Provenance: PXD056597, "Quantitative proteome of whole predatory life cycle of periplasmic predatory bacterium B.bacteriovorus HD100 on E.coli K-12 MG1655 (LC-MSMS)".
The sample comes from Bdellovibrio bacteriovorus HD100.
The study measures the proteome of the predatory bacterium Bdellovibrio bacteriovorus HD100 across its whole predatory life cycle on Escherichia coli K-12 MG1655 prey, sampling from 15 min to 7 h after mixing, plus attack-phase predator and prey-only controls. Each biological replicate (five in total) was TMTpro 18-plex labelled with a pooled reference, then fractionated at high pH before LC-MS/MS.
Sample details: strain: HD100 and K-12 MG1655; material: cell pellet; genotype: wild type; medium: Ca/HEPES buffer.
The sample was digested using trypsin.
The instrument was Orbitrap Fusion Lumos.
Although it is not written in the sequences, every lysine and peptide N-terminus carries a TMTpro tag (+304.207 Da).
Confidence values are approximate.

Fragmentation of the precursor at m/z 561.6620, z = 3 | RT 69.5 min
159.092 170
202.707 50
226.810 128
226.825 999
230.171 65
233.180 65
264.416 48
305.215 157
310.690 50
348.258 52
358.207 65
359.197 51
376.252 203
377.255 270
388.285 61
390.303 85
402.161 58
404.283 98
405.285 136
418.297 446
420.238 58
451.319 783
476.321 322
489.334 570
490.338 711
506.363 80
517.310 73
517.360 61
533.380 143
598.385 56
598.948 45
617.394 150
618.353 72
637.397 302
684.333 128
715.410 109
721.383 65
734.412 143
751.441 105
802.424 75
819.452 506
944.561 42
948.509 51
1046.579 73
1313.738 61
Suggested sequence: LAQSDLNWK
Assignment confidence: firm, 99%
Next best: nothing close
Mods: only the fixed ones
Calculated monoisotopic mass: 1681.9649 Da
Intensity explained: 46%
Precursor neutral mass: 1681.964 Da
Matched peaks:
159.092 → immonium W
305.215 → whole tag
310.690 → y2-NH3++
390.303 → a1
402.161 → int. AQSD
418.297 → b1
451.319 → y1
489.334 → b2
617.394 → b3
637.397 → y2
734.412 → y3-NH3
751.441 → y3
802.424 → b5-NH3
819.452 → b5
1046.579 → b7